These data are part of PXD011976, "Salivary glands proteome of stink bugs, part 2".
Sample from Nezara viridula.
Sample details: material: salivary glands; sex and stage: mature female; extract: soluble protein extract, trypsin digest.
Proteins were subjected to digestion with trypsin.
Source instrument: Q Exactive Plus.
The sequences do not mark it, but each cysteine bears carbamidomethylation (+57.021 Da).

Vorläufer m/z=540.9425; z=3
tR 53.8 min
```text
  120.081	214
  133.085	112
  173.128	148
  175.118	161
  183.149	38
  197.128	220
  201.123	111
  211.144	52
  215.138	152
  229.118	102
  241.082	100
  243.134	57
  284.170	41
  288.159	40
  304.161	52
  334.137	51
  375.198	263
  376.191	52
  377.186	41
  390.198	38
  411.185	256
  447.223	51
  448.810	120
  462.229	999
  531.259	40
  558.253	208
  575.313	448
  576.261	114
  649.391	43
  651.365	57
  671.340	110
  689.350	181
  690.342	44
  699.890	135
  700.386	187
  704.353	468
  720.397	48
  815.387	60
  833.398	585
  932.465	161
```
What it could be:
1. ELADFLVEEISAER (prob. 0.99)
Modifications: none
Theoretical neutral mass: 1619.8043 Da
Explained intensity: 78%
Explained peaks:
120.081 → immonium F
173.128 → internal IS-CO
175.118 → y_1
201.123 → internal IS
215.138 → a_2
229.118 → internal VE
243.134 → b_2
288.159 → y_5++
304.161 → y_2
334.137 → internal ADF
375.198 → y_3
411.185 → b_4-H2O
447.223 → internal LADF
462.229 → y_4
558.253 → b_5-H2O
575.313 → y_5
576.261 → b_5
671.340 → b_6-H2O
689.350 → b_6
704.353 → y_6
815.387 → y_7-H2O
833.398 → y_7
932.465 → y_8